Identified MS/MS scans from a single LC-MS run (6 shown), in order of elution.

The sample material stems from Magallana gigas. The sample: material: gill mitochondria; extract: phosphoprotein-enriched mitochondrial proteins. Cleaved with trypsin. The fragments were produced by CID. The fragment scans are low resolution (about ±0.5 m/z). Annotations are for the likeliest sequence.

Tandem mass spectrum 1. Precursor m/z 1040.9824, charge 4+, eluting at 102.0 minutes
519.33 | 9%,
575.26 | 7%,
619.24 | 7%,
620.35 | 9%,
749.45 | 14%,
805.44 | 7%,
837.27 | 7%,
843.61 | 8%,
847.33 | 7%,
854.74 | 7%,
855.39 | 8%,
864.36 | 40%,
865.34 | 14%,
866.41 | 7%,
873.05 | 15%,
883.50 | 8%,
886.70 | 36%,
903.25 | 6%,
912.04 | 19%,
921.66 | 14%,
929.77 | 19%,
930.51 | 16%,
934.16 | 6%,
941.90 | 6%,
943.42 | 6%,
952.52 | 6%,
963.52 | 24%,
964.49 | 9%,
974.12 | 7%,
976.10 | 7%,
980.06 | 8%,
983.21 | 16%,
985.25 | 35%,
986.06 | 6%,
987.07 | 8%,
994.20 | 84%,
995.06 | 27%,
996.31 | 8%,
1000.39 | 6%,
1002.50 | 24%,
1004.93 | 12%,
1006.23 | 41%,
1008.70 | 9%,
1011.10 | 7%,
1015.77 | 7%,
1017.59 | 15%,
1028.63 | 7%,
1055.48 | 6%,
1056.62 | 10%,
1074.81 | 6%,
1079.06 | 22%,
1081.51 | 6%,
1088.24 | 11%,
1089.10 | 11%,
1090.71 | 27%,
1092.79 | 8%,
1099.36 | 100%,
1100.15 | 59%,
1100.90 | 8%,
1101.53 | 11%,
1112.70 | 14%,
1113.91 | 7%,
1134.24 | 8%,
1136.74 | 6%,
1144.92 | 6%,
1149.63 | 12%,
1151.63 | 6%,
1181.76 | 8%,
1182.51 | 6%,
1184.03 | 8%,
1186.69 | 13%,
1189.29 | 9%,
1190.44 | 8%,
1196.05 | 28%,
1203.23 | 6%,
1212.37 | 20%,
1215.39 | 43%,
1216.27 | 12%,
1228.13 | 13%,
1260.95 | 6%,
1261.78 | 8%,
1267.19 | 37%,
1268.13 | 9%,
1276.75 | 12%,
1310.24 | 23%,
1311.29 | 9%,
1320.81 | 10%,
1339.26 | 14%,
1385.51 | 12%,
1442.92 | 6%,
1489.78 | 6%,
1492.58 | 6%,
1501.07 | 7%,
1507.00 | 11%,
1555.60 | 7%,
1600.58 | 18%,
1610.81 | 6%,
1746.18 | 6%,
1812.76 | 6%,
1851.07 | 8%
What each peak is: 519.33: y5 | 620.35: y6 | 749.45: y7 | 864.36: y8 | 963.52: y9 | 1149.63: y11 | 805.44: y15 2+ | 983.21: y18 2+ | 1088.24: y20 2+ | 1339.26: y25 2+ | 1055.48: b10 | 1112.70: b11 | 886.70: b18 2+ | 994.20: b20 2+ | 1099.36: b22 2+ | 1212.37: b24 2+ | 1276.75: b25 2+ | 1507.00: b29 2+ | 847.33: y8-NH3 | 1079.06: y20-H2O 2+ | 1186.69: y22-H2O 2+ | 1151.63: b12-H2O | 985.25: b20-H2O 2+ | 865.34: y8 isotope | 964.49: y9 isotope
Hits: {"FKTPENPAGLGGEVSSTVSQPIPEESEDEGEVDETGVESK": "high, 90%"}
Modified residues: none
Bond coverage: 14 of 39

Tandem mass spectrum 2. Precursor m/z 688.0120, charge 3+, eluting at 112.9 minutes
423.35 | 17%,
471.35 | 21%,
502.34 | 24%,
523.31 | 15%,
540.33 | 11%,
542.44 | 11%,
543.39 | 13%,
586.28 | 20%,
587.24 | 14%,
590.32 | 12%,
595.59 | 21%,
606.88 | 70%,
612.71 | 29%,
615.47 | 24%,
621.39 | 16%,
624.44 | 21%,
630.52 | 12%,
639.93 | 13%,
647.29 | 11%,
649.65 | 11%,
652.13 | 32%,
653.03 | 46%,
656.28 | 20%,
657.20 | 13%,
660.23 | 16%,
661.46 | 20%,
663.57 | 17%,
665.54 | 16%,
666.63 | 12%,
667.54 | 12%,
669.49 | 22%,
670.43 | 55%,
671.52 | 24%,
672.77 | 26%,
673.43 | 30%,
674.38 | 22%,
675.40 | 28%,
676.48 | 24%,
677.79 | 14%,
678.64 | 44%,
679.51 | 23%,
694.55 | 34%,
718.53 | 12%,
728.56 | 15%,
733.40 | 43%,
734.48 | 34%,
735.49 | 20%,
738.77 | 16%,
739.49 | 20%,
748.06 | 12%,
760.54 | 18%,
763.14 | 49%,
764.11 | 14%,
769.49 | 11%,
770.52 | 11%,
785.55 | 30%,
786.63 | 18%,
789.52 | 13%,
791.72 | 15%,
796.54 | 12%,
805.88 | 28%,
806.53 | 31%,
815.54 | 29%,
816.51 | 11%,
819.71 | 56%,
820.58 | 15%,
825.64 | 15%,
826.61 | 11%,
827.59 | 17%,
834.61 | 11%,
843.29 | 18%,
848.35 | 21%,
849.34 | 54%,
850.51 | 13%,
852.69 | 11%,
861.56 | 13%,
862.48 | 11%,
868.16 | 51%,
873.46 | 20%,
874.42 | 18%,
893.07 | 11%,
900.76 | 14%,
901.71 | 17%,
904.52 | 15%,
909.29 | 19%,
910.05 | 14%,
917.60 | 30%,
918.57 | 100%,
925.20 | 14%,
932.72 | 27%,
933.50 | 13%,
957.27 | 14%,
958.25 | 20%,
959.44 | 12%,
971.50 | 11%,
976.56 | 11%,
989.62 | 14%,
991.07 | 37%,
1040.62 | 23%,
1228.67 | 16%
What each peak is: 471.35: y4 | 586.28: y5 | 733.40: y6 | 861.56: y7 | 918.57: y17 2+ | 815.54: b8 | 971.50: b10 | 665.54: b13 2+ | 796.54: b15 2+ | 624.44: y11 2+ or a7 | 816.51: b8 isotope
Hits: {"LLPGDVGYGVETQFDPQAR": "high, 90%"}
Modified residues: none
Bond coverage: 7 of 18

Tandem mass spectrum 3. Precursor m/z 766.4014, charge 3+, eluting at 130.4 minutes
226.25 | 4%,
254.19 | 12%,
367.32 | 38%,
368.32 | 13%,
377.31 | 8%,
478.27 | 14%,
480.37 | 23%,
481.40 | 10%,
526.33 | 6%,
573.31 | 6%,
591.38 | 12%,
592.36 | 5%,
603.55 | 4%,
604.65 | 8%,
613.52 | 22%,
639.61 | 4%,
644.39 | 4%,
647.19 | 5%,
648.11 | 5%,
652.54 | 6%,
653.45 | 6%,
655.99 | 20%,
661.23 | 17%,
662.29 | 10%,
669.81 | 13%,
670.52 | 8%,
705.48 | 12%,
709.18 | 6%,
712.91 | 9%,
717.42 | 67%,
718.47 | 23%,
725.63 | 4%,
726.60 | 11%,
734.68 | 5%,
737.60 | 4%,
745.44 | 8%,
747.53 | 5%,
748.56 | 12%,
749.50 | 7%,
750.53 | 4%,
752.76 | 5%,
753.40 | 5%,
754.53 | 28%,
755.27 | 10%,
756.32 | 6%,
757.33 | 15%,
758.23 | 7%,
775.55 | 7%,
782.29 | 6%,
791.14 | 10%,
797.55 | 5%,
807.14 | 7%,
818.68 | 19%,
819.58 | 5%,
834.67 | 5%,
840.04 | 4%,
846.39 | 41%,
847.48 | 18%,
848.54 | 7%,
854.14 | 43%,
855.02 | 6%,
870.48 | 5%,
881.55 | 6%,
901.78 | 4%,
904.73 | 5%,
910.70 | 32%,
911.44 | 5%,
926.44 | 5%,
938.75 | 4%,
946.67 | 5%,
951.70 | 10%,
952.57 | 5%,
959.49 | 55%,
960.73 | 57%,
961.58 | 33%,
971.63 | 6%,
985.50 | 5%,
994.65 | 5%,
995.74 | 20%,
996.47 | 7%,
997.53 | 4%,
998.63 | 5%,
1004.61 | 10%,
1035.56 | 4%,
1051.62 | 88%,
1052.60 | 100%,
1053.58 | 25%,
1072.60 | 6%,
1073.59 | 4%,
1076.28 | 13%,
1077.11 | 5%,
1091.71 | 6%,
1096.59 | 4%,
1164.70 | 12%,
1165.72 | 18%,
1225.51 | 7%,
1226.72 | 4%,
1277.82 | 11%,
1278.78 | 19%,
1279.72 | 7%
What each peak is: 717.42: y6 | 846.39: y7 | 959.49: y8 | 480.37: y8 2+ | 1072.60: y9 | 971.63: y17 2+ | 1035.56: y18 2+ | 653.45: b6 | 881.55: b8 | 996.47: b9 | 1225.51: b11 | 613.52: b11 2+ | 669.81: b12 2+ | 726.60: b13 2+ | 791.14: b14 2+ | 1076.28: b19 2+ | 718.47: y6 isotope | 847.48: y7 isotope | 997.53: b9 isotope | 1073.59: y9 isotope
Hits: {"LNKPSIDIDNDILEPMWGVK": "very high, 99%"}
Modified residues: none
Bond coverage: 10 of 19

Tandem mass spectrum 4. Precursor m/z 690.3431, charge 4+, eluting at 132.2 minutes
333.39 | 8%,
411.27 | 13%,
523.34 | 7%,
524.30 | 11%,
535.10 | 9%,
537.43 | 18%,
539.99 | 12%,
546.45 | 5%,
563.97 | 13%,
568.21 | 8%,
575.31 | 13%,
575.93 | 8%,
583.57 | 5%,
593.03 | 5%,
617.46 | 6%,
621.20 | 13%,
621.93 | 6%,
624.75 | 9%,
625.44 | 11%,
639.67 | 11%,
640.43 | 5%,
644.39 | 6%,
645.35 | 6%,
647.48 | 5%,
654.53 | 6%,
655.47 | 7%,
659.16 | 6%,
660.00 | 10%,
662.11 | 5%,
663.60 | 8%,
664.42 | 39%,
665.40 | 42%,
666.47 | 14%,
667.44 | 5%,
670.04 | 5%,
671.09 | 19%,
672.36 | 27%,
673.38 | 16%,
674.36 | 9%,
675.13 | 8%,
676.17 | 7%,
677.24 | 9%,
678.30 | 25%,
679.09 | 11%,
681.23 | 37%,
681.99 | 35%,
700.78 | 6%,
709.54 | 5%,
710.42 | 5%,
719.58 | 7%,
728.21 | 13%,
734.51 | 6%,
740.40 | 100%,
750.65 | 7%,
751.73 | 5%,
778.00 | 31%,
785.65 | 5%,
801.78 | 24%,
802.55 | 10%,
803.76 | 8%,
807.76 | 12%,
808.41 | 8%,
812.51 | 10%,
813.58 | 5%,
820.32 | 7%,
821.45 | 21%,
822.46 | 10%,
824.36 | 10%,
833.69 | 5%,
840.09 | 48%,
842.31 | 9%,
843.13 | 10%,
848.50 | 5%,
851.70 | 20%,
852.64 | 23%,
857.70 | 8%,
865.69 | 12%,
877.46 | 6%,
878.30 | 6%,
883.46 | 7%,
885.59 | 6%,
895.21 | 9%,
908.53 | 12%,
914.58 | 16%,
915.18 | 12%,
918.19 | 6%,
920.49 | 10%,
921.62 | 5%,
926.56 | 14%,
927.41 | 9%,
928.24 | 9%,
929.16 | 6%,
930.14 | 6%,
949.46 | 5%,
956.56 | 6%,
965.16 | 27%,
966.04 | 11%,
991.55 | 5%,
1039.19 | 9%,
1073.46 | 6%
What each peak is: 568.21: y5 | 665.40: y6 | 333.39: y6 2+ | 812.51: y7 | 926.56: y8 | 563.97: y10 2+ | 671.09: y12 2+ | 895.21: y16 2+ | 740.40: y19 3+ | 778.00: y20 3+ | 840.09: y22 3+ | 842.31: b7 | 524.30: b5-NH3 | 824.36: b7-H2O | 801.78: y14 2+ or y21 3+ | 666.47: y6 isotope | 813.58: y7 isotope | 927.41: y8 isotope
Hits: {"QLDAIWDKGEFDVDSLNFPGQVHK": "very high, 99%"}
Modified residues: none
Bond coverage: 11 of 23

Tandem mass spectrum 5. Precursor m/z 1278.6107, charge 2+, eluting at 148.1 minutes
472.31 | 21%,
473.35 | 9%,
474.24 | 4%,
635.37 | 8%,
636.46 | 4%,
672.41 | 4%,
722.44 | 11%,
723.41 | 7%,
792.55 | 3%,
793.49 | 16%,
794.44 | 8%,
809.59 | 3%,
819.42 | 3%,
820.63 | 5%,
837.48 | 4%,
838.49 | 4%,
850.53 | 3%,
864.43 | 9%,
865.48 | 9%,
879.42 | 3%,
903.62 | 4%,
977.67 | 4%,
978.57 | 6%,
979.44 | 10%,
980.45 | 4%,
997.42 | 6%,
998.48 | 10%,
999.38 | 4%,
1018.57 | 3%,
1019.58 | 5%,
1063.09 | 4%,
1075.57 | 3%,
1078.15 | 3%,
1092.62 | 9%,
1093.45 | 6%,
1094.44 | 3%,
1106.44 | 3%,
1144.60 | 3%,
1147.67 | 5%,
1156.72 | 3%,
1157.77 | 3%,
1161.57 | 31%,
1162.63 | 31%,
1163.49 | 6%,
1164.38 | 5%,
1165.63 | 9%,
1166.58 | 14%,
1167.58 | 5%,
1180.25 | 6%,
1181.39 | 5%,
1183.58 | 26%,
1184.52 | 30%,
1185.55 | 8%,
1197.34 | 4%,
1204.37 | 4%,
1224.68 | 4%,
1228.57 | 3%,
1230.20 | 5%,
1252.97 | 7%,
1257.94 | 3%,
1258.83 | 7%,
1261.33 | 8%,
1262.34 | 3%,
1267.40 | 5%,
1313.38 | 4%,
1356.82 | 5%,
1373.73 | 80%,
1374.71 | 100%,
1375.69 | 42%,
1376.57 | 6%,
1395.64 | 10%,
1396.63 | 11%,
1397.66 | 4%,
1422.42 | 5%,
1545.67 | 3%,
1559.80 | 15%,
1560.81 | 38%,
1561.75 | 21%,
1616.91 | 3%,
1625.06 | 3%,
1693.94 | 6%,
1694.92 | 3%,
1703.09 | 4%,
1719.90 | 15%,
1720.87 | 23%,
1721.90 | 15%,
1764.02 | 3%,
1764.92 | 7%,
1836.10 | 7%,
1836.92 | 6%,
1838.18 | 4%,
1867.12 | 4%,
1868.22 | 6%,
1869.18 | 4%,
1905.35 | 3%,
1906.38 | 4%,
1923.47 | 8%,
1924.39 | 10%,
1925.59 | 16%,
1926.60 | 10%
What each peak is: 472.31: y4 | 635.37: y5 | 722.44: y6 | 793.49: y7 | 864.43: y8 | 977.67: y9 | 1161.57: y11 | 1373.73: y13 | 1559.80: y14 | 1719.90: y15 | 837.48: b8 | 997.42: b9 | 1183.58: b10 | 1395.64: b12 | 1144.60: y11-NH3 | 672.41: b7-H2O | 819.42: b8-H2O | 979.44: b9-H2O | 1165.63: b10-H2O | 1166.58: b10-NH3 | 473.35: y4 isotope | 636.46: y5 isotope | 723.41: y6 isotope | 794.44: y7 isotope | 1167.58: b10-NH3 isotope | 1396.63: b12 isotope
Hits: {"VVFSAEGFC[Carbamidomethyl]WPDPSLAASYPEVK": "very high, 99%"}
Modified residues: carbamidomethylation on C9
Bond coverage: 10 of 22

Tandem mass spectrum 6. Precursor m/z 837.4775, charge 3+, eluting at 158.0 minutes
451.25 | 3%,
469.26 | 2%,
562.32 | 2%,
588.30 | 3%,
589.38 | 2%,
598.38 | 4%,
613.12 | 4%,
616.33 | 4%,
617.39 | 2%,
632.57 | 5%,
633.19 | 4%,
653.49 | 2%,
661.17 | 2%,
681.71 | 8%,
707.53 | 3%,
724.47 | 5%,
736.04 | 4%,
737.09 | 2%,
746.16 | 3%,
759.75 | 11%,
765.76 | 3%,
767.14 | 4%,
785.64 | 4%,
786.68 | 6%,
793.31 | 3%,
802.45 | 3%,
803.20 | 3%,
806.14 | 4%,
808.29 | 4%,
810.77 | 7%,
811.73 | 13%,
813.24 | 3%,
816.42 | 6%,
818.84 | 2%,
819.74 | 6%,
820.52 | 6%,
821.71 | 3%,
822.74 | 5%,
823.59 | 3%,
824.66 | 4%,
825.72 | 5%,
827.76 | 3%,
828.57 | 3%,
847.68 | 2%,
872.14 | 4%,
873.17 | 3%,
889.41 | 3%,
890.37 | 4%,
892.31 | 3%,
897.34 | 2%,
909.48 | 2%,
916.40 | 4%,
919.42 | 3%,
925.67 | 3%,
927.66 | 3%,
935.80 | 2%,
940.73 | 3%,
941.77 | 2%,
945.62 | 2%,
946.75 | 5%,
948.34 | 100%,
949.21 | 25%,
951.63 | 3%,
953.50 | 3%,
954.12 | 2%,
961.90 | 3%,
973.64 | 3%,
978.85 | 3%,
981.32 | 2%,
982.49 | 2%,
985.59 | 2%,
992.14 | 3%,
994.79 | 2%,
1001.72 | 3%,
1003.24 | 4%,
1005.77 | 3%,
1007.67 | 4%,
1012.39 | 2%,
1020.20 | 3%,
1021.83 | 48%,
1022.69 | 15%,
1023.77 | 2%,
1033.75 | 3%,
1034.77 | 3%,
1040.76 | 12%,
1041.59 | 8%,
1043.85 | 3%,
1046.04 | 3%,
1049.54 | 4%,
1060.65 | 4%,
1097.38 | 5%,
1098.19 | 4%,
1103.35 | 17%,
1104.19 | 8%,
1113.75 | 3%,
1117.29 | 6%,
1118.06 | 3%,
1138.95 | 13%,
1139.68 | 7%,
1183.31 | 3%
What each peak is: 948.34: y17 2+ | 1021.83: y18 2+ | 681.71: y18 3+ | 1103.35: y19 2+ | 1138.95: y20 2+ | 759.75: y20 3+ | 469.26: b4 | 616.33: b5
Hits: {"SFAYFPLLM[Oxidation]LSAVIRPVTLTVR": "high, 90%"}
Modified residues: oxidation on M9
Bond coverage: 4 of 21